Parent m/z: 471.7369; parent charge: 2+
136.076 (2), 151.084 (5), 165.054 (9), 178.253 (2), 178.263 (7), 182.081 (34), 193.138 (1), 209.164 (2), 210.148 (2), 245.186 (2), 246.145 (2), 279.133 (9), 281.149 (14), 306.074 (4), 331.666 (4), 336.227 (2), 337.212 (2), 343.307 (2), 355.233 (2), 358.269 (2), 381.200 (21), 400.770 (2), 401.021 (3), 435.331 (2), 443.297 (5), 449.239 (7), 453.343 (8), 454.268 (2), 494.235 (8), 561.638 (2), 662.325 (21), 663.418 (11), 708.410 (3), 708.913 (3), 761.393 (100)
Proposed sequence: NPAPNPAVY
ID confidence: highly likely
Runners-up: -
Mods: none; Calculated monoisotopic mass: 941.4607 Da; Precursor mass error: -1.5 ppm; Share of listed intensity explained: 61%; Bonds covered: 3 of 8; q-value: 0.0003; Species: Homo sapiens; Precursor neutral mass: 941.459 Da; Order taken from the database: N1-N5, P6-A7
Assigned peaks: imm Y at 136.076; y(1)+ at 182.081; y(2)+ at 281.149; y(4)+ at 449.239; b(5)+ at 494.235; b(7)+ at 662.325; b(8)+ at 761.393

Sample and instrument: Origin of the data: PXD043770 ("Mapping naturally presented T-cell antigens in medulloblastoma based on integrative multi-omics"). Origin (species): Homo sapiens. Tissue lysed in CHAPS buffer; HLA-I (W6/32) and HLA-II (Tü39/L243) immunoaffinity purification, TFA elution, ultrafiltration; some ZipTip C18 desalted, others direct injection; label-free DDA on Orbitrap Fusion Lumos. The sample: material: brain tumor tissue; clinical group: medulloblastoma; extract: HLA class I immunoprecipitation (W6/32). Enzyme field: none; sample not digested. Instrument: Orbitrap Fusion Lumos, CID.